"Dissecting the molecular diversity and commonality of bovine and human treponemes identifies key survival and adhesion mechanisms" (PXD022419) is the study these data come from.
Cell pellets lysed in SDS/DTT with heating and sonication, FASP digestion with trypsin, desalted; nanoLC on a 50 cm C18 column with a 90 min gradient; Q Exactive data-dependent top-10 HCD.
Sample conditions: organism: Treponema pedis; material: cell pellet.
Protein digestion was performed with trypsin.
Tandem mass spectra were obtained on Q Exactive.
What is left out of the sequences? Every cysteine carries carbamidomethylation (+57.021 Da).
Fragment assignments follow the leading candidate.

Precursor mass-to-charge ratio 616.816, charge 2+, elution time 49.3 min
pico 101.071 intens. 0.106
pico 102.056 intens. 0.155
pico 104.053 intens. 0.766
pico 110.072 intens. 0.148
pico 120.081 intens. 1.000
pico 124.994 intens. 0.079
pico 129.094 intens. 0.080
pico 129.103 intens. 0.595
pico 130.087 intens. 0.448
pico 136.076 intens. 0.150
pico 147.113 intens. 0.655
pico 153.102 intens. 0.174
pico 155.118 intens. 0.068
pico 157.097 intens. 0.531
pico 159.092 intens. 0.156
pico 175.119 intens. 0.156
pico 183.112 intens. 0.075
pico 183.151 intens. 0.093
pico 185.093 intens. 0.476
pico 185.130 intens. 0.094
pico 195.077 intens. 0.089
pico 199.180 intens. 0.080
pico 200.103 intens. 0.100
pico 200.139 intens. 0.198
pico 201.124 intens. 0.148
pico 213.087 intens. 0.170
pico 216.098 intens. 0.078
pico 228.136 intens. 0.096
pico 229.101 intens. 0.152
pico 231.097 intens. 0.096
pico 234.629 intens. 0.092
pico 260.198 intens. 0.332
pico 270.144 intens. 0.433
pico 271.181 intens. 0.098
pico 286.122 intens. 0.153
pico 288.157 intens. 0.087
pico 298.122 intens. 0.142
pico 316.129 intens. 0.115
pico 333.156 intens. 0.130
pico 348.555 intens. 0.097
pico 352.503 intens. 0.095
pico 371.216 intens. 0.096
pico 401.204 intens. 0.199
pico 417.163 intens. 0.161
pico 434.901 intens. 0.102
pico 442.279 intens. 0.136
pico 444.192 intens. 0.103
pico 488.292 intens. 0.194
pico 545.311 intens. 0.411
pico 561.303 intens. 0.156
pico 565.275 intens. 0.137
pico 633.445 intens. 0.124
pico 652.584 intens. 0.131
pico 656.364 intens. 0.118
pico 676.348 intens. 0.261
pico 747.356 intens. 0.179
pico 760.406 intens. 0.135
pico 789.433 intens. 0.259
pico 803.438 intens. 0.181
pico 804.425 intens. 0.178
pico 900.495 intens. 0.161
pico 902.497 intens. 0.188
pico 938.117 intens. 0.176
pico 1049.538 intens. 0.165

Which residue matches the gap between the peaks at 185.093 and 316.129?
That is a gap of 131.036, so it matches methionine (M) (residue mass 131.040).

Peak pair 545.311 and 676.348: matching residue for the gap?
The distance between the peaks is 131.037, which fits the residue mass of methionine (M), 131.040.

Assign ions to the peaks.
147.113  y1
260.198  y2
488.292  y4
545.311  y5
676.348  y6
789.433  y7
185.093  b2
316.129  b3
444.192  b4
129.103  y1-18
130.087  y1-17
298.122  b3-18
157.097  a2
286.122  internal MGP
417.163  internal MGPM
101.071  Imm-Q
104.053  Imm-M

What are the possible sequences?
1. SPMQIMGPMIK (confidence 99%)

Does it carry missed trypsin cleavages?
No missed sites.

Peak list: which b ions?
b2, b3 and b4.

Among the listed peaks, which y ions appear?
y1, y2, y4, y5, y6 and y7.